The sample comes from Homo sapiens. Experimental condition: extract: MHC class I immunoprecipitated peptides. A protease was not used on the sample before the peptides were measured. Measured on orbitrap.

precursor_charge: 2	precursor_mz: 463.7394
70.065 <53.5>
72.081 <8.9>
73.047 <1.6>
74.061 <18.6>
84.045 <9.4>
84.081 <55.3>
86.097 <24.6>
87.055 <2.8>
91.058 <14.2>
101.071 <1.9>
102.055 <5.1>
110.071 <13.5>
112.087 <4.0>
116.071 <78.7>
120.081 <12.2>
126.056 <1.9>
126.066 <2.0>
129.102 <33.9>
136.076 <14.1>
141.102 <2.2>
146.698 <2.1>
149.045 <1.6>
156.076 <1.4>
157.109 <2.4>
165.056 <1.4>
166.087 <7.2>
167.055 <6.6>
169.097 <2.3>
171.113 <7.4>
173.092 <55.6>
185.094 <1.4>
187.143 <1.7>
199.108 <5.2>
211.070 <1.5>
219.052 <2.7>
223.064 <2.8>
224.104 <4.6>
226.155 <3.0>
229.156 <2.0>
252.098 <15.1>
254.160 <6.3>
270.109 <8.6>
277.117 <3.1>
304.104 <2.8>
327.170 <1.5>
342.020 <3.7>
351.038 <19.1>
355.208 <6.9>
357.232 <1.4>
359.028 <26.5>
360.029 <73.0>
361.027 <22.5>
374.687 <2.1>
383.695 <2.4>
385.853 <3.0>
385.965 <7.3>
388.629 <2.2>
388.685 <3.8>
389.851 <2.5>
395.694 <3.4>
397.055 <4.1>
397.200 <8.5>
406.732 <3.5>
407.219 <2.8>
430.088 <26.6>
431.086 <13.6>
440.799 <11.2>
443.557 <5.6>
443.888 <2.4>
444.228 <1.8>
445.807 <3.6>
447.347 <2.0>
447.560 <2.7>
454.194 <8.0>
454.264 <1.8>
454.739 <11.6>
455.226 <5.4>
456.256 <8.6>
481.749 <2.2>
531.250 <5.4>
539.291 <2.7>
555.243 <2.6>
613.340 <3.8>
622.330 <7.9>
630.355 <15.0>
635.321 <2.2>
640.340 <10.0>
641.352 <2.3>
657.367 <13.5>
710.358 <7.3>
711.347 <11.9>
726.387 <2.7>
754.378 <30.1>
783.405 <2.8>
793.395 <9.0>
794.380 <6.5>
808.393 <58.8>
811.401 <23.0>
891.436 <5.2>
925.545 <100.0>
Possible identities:
1. TPRTPSNGP (secure, 99%)
Modified residues: none
Calculated mass: 925.4617 Da
Intensity explained: 39%
Cleavages seen: 6 of 8
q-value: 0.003
Protein: DDB1- and CUL4-associated factor 5 (DCAF5, Q96JK2)
Taxon: Homo sapiens
Residues the ladder does not order: T1-P2, P5-S6
Matched peaks: y1 (116.071); y2 (173.092); b2 (199.108); b3 (355.208); b4 (456.256); b6 (640.340); b7 (754.378); b8 (811.401); y3-NH3 (270.109); y5-NH3 (454.194); y6-NH3 (555.243); y7-H2O (710.358); y7-NH3 (711.347); y8-NH3 (808.393); b6-H2O (622.330); b8-H2O (793.395); b8-NH3 (794.380); b8-H2O^2 (397.200); a1 (74.061); a2 (171.113); a7 (726.387); a8 (783.405); p-NH3^2 (455.226); int. PRTPS (539.291); immonium P (70.065); immonium N (87.055); immonium R-NH3 (112.087)